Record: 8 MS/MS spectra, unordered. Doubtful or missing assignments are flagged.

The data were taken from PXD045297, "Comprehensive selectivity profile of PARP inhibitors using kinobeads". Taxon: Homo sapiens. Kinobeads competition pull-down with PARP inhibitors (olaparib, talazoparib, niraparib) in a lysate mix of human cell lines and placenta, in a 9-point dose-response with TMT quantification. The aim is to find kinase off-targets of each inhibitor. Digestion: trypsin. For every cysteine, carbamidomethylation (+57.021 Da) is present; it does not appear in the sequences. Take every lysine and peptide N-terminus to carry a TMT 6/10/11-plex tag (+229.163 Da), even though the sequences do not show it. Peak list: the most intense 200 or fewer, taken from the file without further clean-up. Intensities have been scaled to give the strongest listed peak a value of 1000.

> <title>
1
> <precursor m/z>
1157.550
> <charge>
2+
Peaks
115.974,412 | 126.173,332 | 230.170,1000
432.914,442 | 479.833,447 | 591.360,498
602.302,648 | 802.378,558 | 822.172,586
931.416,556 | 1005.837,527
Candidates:
* EGGEAEESATDTTSETNK, probability 60%
Peaks accounted for:
mz,ion
230.170,whole tag
591.360,y3+
602.302,b4+
802.378,b6+
931.416,b7+

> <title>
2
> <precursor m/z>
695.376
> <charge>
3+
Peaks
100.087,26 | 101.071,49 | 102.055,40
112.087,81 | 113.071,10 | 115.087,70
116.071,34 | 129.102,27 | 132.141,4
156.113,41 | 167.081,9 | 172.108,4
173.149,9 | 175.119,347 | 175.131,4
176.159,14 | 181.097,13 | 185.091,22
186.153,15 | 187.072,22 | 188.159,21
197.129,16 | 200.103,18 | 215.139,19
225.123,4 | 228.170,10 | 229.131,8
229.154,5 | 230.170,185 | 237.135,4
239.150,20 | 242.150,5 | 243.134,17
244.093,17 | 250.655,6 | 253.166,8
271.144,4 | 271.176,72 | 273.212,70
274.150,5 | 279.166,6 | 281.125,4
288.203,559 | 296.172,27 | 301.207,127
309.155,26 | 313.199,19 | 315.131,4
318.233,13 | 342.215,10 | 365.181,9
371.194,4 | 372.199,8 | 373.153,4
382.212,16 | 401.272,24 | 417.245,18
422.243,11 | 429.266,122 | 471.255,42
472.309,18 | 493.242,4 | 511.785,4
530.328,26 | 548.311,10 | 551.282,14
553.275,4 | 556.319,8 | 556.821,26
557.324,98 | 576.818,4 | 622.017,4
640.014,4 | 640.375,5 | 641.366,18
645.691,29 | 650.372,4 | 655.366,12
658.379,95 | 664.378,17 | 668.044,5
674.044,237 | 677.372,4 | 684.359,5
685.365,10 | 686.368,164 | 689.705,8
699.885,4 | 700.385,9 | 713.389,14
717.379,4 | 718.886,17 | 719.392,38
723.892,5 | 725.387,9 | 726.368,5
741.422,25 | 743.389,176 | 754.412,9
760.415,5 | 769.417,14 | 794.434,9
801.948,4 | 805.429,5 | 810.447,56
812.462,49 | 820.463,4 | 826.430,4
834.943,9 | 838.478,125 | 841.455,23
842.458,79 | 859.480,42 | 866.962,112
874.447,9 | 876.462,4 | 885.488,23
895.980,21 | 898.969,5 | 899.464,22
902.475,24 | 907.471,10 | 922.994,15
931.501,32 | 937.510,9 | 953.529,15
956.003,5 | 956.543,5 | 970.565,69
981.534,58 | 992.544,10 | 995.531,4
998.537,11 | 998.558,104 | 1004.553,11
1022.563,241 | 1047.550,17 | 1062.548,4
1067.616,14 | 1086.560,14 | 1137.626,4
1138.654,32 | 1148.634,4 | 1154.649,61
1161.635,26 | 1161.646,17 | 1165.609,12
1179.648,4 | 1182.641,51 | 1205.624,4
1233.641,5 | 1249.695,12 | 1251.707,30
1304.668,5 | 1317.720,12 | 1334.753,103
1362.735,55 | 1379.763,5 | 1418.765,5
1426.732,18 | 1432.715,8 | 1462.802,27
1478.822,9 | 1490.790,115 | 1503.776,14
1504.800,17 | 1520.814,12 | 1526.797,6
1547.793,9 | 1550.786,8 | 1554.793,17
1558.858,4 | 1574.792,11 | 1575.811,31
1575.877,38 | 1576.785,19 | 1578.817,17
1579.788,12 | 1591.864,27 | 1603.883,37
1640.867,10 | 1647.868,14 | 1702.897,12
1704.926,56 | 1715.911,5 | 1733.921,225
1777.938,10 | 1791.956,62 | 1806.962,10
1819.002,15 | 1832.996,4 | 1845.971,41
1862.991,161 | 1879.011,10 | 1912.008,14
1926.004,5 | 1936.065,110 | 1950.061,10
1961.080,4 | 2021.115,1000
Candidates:
* AQAGEGVRPSPM[Oxidation]QLELR, probability 99%
Modifications: oxidation on M12
Species: Homo sapiens
Peaks accounted for:
mz,ion
101.071,Q immonium
102.055,E immonium
112.087,R-NH3 immonium
175.119,y1+
230.170,whole tag
244.093,internal GEG
271.176,y2-NH3+
273.212,a1+
288.203,y2+
301.207,b1+
313.199,internal GVR
315.131,internal AGEG
371.194,internal QLE
373.153,internal PM[Oxidation]Q
401.272,a2+
417.245,y3+
429.266,b2+
472.309,a3+
530.328,y4+
548.311,b9++
557.324,b4+
640.375,y5-H2O+
641.366,y5-NH3+
674.044,p-CH4SO+++
686.368,b5+
689.705,p-NH3+++
699.885,y12++
726.368,b6-NH3+
741.422,y6-CH4SO+
743.389,b6+
805.429,y6+
838.478,y7-CH4SO+
842.458,b7+
898.969,b15++
902.475,y7+
970.565,a8+
981.534,b8-NH3+
998.558,b8+
1022.563,y9-CH4SO+
1086.560,y9+
1154.649,a10+
1165.609,b10-NH3+
1182.641,b10+
1334.753,y12-CH4SO+
1362.735,b12-CH4SO+
1426.732,b12+
1490.790,b13-CH4SO+
1520.814,y14-CH4SO+
1526.797,a13+
1554.793,b13+
1591.864,y15-CH4SO+
1603.883,b14-CH4SO+

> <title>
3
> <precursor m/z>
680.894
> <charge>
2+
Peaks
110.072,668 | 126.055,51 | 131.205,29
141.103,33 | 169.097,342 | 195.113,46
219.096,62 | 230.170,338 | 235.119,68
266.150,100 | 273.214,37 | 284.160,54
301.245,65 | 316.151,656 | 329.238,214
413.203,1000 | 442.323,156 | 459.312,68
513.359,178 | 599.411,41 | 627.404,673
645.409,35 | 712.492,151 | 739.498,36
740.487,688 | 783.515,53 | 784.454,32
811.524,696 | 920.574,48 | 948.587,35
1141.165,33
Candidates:
* VLANLAHPPAE, probability 99%
Modifications: only the fixed ones
Species: Homo sapiens
Peaks accounted for:
mz,ion
110.072,H immonium
141.103,internal PA-CO
169.097,internal PA
195.113,internal PP
219.096,y2+
230.170,whole tag
235.119,internal HP
266.150,internal PPA
301.245,a1+
316.151,y3+
329.238,b1+
413.203,y4+
442.323,b2+
513.359,b3+
599.411,a4+
627.404,b4+
712.492,a5+
740.487,b5+
811.524,b6+
948.587,b7+

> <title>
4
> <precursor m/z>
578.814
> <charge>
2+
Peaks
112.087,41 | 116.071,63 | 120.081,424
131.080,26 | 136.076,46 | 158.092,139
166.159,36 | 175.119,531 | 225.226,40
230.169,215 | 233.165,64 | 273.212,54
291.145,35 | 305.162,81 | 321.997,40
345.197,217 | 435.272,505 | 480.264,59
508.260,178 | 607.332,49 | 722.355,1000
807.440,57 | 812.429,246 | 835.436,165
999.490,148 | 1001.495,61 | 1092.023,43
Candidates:
* DYVDLFR, probability 99%
Modifications: only the fixed ones
Species: Homo sapiens
Peaks accounted for:
mz,ion
112.087,R-NH3 immonium
120.081,F immonium
136.076,Y immonium
158.092,y1-NH3+
175.119,y1+
230.169,whole tag
305.162,y2-NH3+
345.197,b1+
435.272,y3+
480.264,a2+
508.260,b2+
607.332,b3+
722.355,b4+
807.440,a5+
812.429,y6+
835.436,b5+

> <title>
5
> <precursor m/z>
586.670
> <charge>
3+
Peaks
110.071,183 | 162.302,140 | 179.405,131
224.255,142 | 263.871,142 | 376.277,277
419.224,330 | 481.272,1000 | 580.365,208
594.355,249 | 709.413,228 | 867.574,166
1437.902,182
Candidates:
* NHLQDVLEGFK, probability 99%
Modifications: only the fixed ones
Species: Homo sapiens
Peaks accounted for:
mz,ion
110.071,H immonium
376.277,y1+
419.224,b5++
481.272,b2+
580.365,y3+
594.355,b3+
709.413,y4+

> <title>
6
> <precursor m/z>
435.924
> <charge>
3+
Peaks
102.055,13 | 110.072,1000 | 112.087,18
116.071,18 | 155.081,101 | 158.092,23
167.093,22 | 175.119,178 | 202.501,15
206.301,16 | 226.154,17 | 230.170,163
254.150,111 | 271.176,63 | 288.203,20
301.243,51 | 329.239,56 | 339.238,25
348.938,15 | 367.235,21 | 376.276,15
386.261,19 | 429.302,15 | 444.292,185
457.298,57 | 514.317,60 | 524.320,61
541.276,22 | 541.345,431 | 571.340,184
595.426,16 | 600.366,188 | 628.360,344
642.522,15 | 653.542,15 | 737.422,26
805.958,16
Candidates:
* VGAGGGHPGVIR, probability 99%
Modifications: only the fixed ones
Species: Homo sapiens
Peaks accounted for:
mz,ion
110.072,H immonium
112.087,R-NH3 immonium
155.081,internal PG
158.092,y1-NH3+
175.119,y1+
230.170,whole tag
254.150,internal PGV
271.176,y5++
288.203,y2+
301.243,a1+
329.239,b1+
367.235,internal PGVI
386.261,b2+
429.302,a3+
444.292,y4+
457.298,b3+
514.317,b4+
524.320,y5-NH3+
541.345,y5+
571.340,b5+
600.366,a6+
628.360,b6+

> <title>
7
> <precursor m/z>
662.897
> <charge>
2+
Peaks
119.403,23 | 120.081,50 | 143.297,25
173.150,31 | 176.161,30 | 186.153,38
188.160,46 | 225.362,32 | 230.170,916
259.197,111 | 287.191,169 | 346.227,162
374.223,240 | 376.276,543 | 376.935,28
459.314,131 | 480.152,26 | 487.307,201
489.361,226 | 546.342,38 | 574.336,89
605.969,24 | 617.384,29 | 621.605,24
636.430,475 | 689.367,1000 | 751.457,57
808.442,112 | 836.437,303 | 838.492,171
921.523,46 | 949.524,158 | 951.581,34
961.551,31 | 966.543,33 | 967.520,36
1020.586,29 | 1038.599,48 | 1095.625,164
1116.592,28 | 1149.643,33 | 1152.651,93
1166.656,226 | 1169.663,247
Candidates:
* GSLSDFLK, probability 99%
Modifications: only the fixed ones
Species: Homo sapiens
Peaks accounted for:
mz,ion
120.081,F immonium
230.170,whole tag
259.197,a1+
287.191,b1+
346.227,a2+
374.223,b2+
376.276,y1+
459.314,a3+
487.307,b3+
489.361,y2+
546.342,a4+
574.336,b4+
636.430,y3+
689.367,b5+
751.457,y4+
808.442,a6+
836.437,b6+
838.492,y5+
921.523,a7+
949.524,b7+
951.581,y6+
1020.586,y7-H2O+
1038.599,y7+

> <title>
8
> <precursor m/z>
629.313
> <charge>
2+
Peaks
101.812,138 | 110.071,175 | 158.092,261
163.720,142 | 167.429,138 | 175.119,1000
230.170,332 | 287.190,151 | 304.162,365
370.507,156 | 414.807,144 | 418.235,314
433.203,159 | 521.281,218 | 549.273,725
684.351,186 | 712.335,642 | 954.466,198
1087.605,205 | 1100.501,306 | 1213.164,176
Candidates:
* GMMYLEER, probability 99%
Modifications: only the fixed ones
Species: Homo sapiens
Peaks accounted for:
mz,ion
158.092,y1-NH3+
175.119,y1+
230.170,whole tag
287.190,b1+
304.162,y2+
418.235,b2+
433.203,y3+
521.281,a3+
549.273,b3+
712.335,b4+
954.466,b6+